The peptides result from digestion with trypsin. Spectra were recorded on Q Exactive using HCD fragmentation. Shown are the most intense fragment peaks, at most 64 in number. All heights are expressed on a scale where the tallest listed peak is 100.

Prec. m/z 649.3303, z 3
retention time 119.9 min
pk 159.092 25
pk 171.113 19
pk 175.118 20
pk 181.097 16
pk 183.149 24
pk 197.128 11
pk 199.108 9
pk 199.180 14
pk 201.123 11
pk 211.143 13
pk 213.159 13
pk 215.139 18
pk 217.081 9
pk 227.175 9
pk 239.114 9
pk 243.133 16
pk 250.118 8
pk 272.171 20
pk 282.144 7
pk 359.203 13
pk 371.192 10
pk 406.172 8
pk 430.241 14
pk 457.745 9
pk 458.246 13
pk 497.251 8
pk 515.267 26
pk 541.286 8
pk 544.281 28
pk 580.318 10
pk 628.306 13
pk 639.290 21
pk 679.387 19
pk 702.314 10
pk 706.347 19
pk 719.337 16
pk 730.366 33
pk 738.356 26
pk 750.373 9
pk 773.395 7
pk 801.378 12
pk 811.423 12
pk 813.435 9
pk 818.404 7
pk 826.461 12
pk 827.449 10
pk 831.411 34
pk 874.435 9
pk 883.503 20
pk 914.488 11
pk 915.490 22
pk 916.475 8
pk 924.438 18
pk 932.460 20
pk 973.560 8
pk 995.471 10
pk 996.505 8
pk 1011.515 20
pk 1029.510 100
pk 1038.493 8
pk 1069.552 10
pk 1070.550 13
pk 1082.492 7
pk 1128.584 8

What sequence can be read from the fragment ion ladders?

Precursor neutral mass is 1944.969 Da (m/z 649.3303, charge state 3+).

y series, C-terminal end first, starting from the mass of water plus a proton (19.018):
y1 175.118: +156.100 = R
y2 272.171: +97.053 = P
y3 359.203: +87.032 = S
y4 430.241: +71.038 = A
y5 544.281: +114.040 = N
y6 730.366: +186.085 = W
y7 831.411: +101.045 = T
y8 932.460: +101.049 = T
y9 1029.510: +97.050 = P
y10 1128.584: +99.074 = V
Final y -> MH+: 817.39 = a gap, left open

With a proton (1.007) as the starting point, the b ladder from the N-terminus reads:
b2 243.133: +242.126 = a gap, perhaps E + L/I, or K + N
b(n) 719.337: +476.204 = a gap, left open
b(n) 818.404: +99.067 = V

These singly charged ions give only part of the sequence: {242.126}{476.204}VVPTTWNASPR.

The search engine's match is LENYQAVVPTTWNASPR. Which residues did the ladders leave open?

The gap of 242.126 is LE, calculated 242.127.
The gap of 476.204 is NYQA, calculated 476.202.
Total: 1944.969 Da calculated, 1944.969 Da from the precursor.

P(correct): 99%
Fragment matches:
159.092	imm. W
171.113	internal AV
175.118	y1
181.097	internal PT-H2O
197.128	internal VP
199.108	internal PT
215.139	a2
243.133	b2
272.171	y2
359.203	y3
406.172	internal NYQ
430.241	y4
515.267	y9²⁺
544.281	y5
702.314	b6-NH3
719.337	b6
730.366	y6
801.378	b7-NH3
818.404	b7
831.411	y7
932.460	y8
996.505	b9-H2O
1011.515	y9-H2O
1029.510	y9
1128.584	y10